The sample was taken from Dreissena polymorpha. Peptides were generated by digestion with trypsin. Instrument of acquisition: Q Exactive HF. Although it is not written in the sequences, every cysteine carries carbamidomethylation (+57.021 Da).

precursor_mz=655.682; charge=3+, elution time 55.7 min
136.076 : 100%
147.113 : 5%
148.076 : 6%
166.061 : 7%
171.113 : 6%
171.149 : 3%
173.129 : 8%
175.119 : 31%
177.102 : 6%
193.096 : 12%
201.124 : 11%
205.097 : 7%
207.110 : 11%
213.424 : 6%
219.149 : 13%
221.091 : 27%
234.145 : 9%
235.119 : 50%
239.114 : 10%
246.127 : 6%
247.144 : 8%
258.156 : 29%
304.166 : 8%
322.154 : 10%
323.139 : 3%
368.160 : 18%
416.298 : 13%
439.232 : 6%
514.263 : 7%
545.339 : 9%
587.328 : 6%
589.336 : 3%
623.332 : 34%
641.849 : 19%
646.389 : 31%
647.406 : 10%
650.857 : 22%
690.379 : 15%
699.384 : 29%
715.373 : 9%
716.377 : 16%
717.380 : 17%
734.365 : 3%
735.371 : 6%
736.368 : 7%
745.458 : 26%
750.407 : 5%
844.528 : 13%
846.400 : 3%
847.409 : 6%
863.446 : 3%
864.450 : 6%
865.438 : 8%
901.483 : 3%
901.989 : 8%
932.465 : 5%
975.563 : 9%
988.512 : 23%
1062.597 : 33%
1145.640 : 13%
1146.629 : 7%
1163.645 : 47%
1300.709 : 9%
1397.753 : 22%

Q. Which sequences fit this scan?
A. YGFVTPHTSMVVTELKR
Reliability: 99%

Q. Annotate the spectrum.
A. 136.076: imm. Y, 235.119: PH internal, 1163.645: y10, 1062.597: y9, 175.119: y1, 646.389: y5, 699.384: y12++, 221.091: b2, 745.458: y6, 650.857: y11++, 1397.753: y12, 641.849: y11-H2O++, 368.160: b3, 690.379: y12-H2O++, 416.298: y3, 844.528: y7, 219.149: FV-CO internal, 1145.640: y10-H2O, 193.096: a2, 201.124: VT internal, 239.114: HT internal, 1300.709: y11, 975.563: y8, 545.339: y4, 173.129: VT-CO internal, 304.166: GFV internal, 247.144: FV internal, 1146.629: y10-NH3, 205.097: GF internal, 177.102: GF-CO internal, 864.450: y15-NH3++, 901.483: y16++

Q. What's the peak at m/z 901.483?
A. m/z 901.483 is assigned as y16++, that is, the last 16 residues (GFVTPHTSMVVTELKR), charge 2+.

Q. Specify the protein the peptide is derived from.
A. Uncharacterized protein (DPMN_121443, A0A9D4GMG0), residues 593 to 609 (shared; other genes: 1).

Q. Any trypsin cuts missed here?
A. Missed cleavage count: 1; located after K16.